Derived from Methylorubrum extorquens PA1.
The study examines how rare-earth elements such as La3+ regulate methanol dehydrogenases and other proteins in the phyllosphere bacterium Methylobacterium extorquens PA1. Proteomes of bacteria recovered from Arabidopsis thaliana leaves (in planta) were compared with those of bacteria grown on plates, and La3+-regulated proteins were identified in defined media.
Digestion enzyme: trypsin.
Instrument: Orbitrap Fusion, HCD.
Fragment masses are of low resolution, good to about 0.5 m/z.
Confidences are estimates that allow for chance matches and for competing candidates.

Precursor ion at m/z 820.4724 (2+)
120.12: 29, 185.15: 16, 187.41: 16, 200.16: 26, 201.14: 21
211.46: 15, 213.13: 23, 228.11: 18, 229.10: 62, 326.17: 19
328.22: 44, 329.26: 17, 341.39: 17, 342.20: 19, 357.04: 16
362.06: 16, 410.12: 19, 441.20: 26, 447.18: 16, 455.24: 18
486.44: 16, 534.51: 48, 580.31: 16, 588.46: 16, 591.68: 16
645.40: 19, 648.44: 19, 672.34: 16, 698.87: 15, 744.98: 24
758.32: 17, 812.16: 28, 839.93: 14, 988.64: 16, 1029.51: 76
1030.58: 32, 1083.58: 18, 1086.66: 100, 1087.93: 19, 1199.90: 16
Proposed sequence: VEVLLGPTALLSGGTGR
Conf.: 0.90
PTMs: none | Formula: C72H126N20O23 | Error: -0.1 ppm | Bond coverage: 7 of 16 | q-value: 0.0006 | Precursor neutral mass: 1638.930 Da | Order not shown by the fragments: V1-E2, P7-L11, G13-R17
Ions assigned:
b2 229.10
b3 328.22
b4 441.20
y5 447.18
y6 534.51
y11 1029.51
y11 M+1 1030.58
y12 1086.66
y13 1199.90